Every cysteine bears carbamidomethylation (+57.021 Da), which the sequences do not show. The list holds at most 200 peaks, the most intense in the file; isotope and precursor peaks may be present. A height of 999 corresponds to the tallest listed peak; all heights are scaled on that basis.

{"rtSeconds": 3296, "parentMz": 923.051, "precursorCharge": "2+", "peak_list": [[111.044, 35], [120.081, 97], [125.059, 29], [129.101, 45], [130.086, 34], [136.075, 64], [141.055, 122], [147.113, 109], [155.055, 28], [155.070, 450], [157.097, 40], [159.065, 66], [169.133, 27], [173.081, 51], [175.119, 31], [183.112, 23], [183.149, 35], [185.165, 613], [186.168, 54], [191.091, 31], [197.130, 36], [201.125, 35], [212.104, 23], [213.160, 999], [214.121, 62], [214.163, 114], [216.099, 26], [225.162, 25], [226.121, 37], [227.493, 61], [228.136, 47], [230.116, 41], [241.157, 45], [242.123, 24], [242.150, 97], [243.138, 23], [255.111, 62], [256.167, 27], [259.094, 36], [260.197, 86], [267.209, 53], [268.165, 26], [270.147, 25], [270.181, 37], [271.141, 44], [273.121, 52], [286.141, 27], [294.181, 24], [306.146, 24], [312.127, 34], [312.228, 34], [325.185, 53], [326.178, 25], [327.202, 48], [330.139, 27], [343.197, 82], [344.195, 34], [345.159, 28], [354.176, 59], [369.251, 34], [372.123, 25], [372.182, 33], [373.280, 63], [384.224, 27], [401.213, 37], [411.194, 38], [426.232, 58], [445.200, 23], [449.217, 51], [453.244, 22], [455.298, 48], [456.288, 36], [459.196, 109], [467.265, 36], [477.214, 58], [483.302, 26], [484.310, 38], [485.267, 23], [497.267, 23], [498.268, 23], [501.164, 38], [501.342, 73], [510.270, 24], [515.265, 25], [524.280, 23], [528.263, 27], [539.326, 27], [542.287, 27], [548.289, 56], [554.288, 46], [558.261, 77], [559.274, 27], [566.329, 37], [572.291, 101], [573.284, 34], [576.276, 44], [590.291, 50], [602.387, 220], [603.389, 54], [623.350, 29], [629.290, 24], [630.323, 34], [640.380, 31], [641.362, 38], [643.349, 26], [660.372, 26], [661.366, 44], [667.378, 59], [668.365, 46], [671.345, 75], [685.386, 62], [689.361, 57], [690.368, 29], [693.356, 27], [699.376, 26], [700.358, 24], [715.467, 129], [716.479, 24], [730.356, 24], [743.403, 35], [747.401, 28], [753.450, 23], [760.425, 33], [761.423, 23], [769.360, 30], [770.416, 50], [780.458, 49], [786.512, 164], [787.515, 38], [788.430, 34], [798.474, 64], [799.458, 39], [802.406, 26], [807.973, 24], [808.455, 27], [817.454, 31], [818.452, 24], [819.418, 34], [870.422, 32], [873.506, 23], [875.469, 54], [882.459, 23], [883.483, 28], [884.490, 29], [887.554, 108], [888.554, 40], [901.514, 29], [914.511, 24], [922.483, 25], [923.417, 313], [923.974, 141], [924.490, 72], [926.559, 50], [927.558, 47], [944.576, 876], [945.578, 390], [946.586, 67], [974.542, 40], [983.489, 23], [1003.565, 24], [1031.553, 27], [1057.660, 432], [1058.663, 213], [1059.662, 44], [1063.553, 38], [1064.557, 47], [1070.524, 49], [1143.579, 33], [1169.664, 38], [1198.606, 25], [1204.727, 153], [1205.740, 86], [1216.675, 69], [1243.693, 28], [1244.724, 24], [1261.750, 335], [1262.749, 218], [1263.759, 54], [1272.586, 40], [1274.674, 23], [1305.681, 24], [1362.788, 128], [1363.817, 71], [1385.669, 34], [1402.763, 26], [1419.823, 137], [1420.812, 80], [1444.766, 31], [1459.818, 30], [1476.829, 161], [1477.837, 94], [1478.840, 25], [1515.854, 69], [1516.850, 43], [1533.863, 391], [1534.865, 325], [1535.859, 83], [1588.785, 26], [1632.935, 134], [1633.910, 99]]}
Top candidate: VLVGGGTGFIGTALTQLLK
Estimated probability: 99%
Mods: none
Theoretical neutral mass: 1844.0771 Da
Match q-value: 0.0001
Taxon: Bos taurus
Neutral mass: 1844.087 Da
Order taken from the database: none
Identified fragments: imm. F (120.081); y1-18 (129.101); y1-17 (130.086); y1 (147.113); int VG (157.097); a2 (185.165); a2+i (186.168); int TQ-18 (212.104); b2 (213.160); int VGG (214.121); b2+i (214.163); int GGT (216.099); int TQ (230.116); int QL (242.150); y2 (260.197); int LVG (270.181); int VGGG (271.141); int GGGT (273.121); int TGF (306.146); b3 (312.228); int LTQ-18 (325.185); int LVGG (327.202); int LTQ (343.197); b4 (369.251); y3 (373.280); y4-17 (484.310); y4 (501.342); b7-18 (566.329); y5 (602.387); y5+i (603.389); b8-18 (623.350); b8 (641.362); y6 (715.467); b9-18 (770.416); y7 (786.512); y7+i (787.515); b9 (788.430); y17-18^2 (807.973); y17-17^2 (808.455); y18^2 (873.506); y8 (887.554); y8+i (888.554); b10 (901.514); y9-18 (926.559); y9-18+i (927.558); y9 (944.576); y9+i (945.578); y9+2i (946.586); y10 (1057.660); y10+i (1058.663); y10+2i (1059.662); y11 (1204.727); y11+i (1205.740); b14 (1243.693); y12-17 (1244.724); y12 (1261.750); y12+i (1262.749); y12+2i (1263.759); y13 (1362.788); y14 (1419.823); y15-17 (1459.818); y15 (1476.829); y15+i (1477.837); y15+2i (1478.840); y16-18 (1515.854); y16-18+i (1516.850); y16 (1533.863); y16+i (1534.865); y16+2i (1535.859); y17 (1632.935)

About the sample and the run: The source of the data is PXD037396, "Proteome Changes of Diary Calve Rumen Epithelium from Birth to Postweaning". Material from Bos taurus was analysed. Experimental condition: strain: Holstein; material: rumen epithelium. Proteolysis: trypsin. The peptide ions were fragmented by HCD; the mass spectrometer was Q Exactive HF.